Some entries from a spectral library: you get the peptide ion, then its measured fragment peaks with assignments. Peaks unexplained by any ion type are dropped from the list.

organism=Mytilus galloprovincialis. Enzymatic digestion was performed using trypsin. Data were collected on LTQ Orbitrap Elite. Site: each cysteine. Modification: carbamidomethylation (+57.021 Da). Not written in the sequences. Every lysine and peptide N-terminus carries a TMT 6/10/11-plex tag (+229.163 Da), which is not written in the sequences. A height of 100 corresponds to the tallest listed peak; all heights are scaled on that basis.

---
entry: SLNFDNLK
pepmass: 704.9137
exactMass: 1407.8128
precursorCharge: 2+
mz: [120.081,230.170,289.207,317.202,376.275,402.290,430.286,489.360,516.333,544.327,603.403,663.400,691.398,718.426,806.423,865.495,892.471,920.466,979.540,1005.550,1033.546,1092.619]
intensity: [9,100,12,37,32,16,15,17,5,24,35,6,12,8,43,9,7,33,10,7,8,11]
ann: ["imm(F)","intact tag","a1","b1","y1","a2","b2","y2","a3","b3","y3","a4","b4","y4","b5","y5","a6","b6","y6","a7","b7","y7"]
P(correct): 99%

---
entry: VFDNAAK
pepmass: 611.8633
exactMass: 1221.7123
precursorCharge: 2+
mz: [120.081,230.170,301.243,329.238,376.275,447.312,476.305,518.349,591.333,615.361,632.392,705.375,729.405,747.422,776.415,847.454,894.482]
intensity: [6,100,15,18,23,11,5,7,23,2,14,16,2,13,9,8,19]
ann: ["imm(F)","intact tag","a1","b1","y1","y2","b2","y3","b3","y4-NH3","y4","b4","y5-H2O","y5","b5","b6","y6"]
P(correct): 99%

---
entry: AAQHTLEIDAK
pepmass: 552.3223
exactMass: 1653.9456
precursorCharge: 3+
mz: [101.070,110.071,187.144,215.139,230.170,273.212,372.243,376.276,447.312,472.308,500.302,562.339,609.368,637.360,675.422,786.457,804.466,917.547]
intensity: [4,79,8,7,23,5,21,19,34,13,100,38,5,13,27,5,35,15]
ann: ["imm(Q)","imm(H)","int. TL-CO","int. TL","intact tag","a1","b2","y1","y2","a3","b3","y3","a4","b4","y4","y5-H2O","y5","y6"]
P(correct): 99%